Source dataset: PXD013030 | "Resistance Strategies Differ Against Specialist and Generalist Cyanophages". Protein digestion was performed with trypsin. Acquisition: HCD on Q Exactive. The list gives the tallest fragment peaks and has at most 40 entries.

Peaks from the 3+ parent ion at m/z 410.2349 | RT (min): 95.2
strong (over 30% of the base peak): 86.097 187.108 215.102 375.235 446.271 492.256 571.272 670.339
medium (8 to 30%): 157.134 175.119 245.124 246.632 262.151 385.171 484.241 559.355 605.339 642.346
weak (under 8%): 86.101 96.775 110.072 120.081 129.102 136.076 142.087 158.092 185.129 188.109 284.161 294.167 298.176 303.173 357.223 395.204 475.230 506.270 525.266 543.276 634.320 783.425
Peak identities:
* 175.12 = y(1)
* 262.15 = y(2)
* 375.24 = y(3)
* 446.27 = y(4)
* 559.36 = y(5)
* 284.16 = b(2)
* 571.27 = b(5)
* 670.34 = b(6)
* 783.43 = b(7)
* 158.09 = y(1)-NH3
* 245.12 = y(2)-NH3
* 357.22 = y(3)-H2O
* 543.28 = a(5)
* 642.35 = a(6)
* 157.13 = int(LA-CO)
* 185.13 = int(LA)
* 385.17 = int(PTGE)
* 484.24 = int(PTGEV)
* 86.10 = immonium L/I
Hits:
1. K[Carboxymethyl]PTGEVLAISR (prob. 75%)
Precursor neutral mass: 1227.683 Da